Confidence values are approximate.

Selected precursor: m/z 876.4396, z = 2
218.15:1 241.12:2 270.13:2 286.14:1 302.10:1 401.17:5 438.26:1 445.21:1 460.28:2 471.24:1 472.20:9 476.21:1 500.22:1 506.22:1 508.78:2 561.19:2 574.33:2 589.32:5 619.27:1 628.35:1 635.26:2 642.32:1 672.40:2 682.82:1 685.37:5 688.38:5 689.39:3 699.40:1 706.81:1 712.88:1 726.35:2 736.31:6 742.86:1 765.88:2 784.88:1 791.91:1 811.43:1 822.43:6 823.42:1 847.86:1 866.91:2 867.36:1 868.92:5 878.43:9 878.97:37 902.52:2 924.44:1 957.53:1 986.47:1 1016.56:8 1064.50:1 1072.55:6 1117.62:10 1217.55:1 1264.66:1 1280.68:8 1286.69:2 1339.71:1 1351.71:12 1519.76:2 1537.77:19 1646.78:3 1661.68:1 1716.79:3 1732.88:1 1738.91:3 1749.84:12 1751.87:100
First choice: DVDAAYTNK(hib)VELEAK
Estimated probability: 0.90
PTMs: hydroxyisobutyrylation on K9 | Formula: C76H122N18O29 | Calculated mass: 1750.8625 Da | Matched intensity: 59% | Bond coverage: 10 of 14 | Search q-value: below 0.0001
Identified fragments:
  218.15 y2+
  286.14 int VDA
  401.17 b4+
  460.28 y4+
  471.24 int VELE
  472.20 b5+
  508.78 y8++
  589.32 y5+
  635.26 b6+
  688.38 y6+
  736.31 b7+
  902.52 y7+
  1016.56 y8+
  1064.50 b9+
  1117.62 y9+
  1280.68 y10+
  1351.71 y11+
  1519.76 y13-H2O+
  1537.77 y13+
  1751.87 prec+

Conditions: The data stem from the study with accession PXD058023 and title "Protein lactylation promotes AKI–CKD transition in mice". Sample: Mus musculus. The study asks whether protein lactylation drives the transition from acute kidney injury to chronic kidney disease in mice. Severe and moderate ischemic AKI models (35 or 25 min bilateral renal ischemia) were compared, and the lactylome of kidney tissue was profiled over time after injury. Sample details: material: kidney. The digestion used trypsin. Analysis was carried out on timsTOF Pro. Peaks come from MaxQuant's processed lists, in which most multiply charged fragments are given as 1+.